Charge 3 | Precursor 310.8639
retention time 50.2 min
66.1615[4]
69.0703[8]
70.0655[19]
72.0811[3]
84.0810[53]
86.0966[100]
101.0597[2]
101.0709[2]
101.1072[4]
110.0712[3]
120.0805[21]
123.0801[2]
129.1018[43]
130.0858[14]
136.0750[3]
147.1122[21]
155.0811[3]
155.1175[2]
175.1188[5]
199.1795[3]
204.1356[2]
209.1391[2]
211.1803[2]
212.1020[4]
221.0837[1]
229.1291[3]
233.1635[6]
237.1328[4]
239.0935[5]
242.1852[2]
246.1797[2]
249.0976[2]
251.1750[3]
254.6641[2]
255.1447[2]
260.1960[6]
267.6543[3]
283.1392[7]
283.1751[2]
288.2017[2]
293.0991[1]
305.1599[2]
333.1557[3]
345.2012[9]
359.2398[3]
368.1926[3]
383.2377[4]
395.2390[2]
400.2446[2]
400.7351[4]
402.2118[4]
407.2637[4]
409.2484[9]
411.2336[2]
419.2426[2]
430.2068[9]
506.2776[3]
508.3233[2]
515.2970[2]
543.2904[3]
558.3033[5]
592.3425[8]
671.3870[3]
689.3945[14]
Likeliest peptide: IKPGGAFIK
Assignment confidence: 0.99
Chemical formula: C45H75N11O10 | Theoretical neutral mass: 929.5698 Da | Precursor error: +0.0 ppm | Explained intensity: 76% | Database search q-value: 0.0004 | Termini: one end was not made by the enzyme | Residues whose order the peaks leave open: G4-A6
Fragment ions: 147.1122 = y1, 260.1960 = y2, 407.2637 = y3, 204.1356 = y3 2+, 592.3425 = y6, 689.3945 = y7, 345.2012 = y7 2+, 409.2484 = y8 2+, 242.1852 = b2, 671.3870 = b7, 129.1018 = y1-H2O, 130.0858 = y1-NH3, 400.7351 = y8-NH3 2+, 155.0811 = internal PG, 212.1020 = internal PGG, 283.1392 = internal PGGA, 283.1751 = internal KPG, 333.1557 = internal GGAF, 430.2068 = internal PGGAF, 543.2904 = internal PGGAFI, 70.0655 = Imm-P, 84.0810 = Imm-K-NH3, 86.0966 = Imm-L/I, 101.1072 = Imm-K, 120.0805 = Imm-F

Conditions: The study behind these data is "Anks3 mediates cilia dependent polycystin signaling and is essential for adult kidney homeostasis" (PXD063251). Sample species: Mus musculus. Recorded for this sample: strain: Pkd1 flox/flox; Pax8rtTA; TetOCre; material: primary kidney cell culture; extract: anti-Anks3 immunoprecipitate, 75 kDa gel band. Digested with trypsin. The experiment used Q Exactive Plus as its mass spectrometer.